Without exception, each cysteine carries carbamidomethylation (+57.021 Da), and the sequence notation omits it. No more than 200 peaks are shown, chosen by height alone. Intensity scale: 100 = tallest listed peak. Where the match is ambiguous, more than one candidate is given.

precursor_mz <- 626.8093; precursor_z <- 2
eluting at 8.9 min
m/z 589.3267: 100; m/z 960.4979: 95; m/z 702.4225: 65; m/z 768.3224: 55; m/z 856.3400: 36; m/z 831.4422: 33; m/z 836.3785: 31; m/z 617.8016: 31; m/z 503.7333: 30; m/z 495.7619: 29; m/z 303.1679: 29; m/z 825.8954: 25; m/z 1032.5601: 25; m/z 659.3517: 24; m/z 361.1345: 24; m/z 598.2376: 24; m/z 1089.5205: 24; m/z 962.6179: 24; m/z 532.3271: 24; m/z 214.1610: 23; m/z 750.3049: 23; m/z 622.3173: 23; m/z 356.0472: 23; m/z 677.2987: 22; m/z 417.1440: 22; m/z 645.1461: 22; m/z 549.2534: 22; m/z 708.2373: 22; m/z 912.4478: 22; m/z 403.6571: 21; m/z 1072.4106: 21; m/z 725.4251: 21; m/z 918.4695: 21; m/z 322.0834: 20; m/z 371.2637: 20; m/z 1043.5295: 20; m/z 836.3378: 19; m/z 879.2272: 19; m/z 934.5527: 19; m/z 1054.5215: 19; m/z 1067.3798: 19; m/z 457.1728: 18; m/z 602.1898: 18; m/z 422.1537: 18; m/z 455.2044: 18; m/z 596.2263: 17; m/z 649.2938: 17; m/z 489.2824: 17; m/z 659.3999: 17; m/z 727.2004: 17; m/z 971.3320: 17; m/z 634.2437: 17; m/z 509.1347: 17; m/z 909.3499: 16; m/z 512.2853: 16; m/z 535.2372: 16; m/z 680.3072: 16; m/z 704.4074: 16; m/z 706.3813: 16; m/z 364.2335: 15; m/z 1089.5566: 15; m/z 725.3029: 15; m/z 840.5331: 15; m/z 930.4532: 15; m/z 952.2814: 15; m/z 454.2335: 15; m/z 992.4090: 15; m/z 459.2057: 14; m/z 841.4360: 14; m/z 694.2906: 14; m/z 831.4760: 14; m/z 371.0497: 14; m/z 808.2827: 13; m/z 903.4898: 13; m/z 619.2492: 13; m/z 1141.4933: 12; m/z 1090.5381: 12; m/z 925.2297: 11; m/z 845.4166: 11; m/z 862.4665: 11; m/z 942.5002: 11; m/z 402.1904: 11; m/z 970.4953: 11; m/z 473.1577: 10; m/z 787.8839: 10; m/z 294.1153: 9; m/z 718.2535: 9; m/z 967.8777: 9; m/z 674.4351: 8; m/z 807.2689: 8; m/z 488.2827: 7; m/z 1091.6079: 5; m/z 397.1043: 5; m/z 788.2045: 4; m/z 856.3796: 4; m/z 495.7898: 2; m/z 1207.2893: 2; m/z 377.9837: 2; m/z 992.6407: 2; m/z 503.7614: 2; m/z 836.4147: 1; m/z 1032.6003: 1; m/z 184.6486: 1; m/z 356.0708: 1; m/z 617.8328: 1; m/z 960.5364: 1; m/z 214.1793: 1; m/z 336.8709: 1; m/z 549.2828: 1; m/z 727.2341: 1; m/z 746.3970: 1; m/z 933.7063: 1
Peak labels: y4 = 488.2827, y5 +T = 589.3267, y6 +I = 702.4225, y7 +E = 831.4422, y8 +E = 960.4979, y9 +E = 1089.5566, b3 +YEE = 422.1537, b7 = 836.3785, y8-H2O = 942.5002, precursor-H2O²⁺ = 617.8016
Best hit: YEEEITALER
Estimated confidence: 99%
Close rivals: none in contention
Molecular formula: C54H85N13O21
Monoisotopic mass: 1251.5983 Da
Error: +4.6 ppm
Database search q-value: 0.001
From protein: Protein kintoun (Dnaaf2, Q8BPI1)
Position in protein: 52-61
Protein's organism: Mus musculus
Observed mass: 1251.604 Da

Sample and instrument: The biological source of the sample is Mus musculus. The sample: method: nanoLC-MS/MS, timsTOF Pro. The proteins had been digested by trypsin.